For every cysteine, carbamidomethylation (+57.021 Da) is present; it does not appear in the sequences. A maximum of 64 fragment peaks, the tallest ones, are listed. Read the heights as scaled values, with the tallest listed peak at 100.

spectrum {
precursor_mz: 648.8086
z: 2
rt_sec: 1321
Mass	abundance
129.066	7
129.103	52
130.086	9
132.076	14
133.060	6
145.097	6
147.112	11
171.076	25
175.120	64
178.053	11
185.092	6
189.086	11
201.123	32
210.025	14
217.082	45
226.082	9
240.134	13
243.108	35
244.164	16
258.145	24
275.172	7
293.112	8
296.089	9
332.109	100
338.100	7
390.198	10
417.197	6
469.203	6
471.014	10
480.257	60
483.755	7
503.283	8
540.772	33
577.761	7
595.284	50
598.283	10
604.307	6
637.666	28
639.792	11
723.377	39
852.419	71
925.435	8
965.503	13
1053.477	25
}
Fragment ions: 332.109 b3 | 852.419 y7 | 175.120 y1 | 480.257 y4 | 595.284 y5 | 217.082 b2 | 723.377 y6 | 540.772 y9^2+ | 258.145 internal EK | 965.503 y8 | 240.134 internal EK-H2O | 189.086 a2 | 598.283 y10^2+
Top candidate: TDDIEKDSAFR
Confidence in the match: confident
Modifications: none
Monoisotopic mass: 1295.5994 Da
Mass error: +2.5 ppm
Matched intensity: 56%
Bonds covered: 8 of 10
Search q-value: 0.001
Organism: Dictyostelium discoideum
Measured neutral mass: 1295.603 Da
Residues the ladder does not order: S8-F10

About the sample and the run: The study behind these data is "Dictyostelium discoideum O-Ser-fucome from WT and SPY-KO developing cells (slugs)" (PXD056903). Sampled organism(s): Dictyostelium discoideum. Proteolytic enzyme: trypsin. Recorded with HCD fragmentation (instrument: Q Exactive Plus).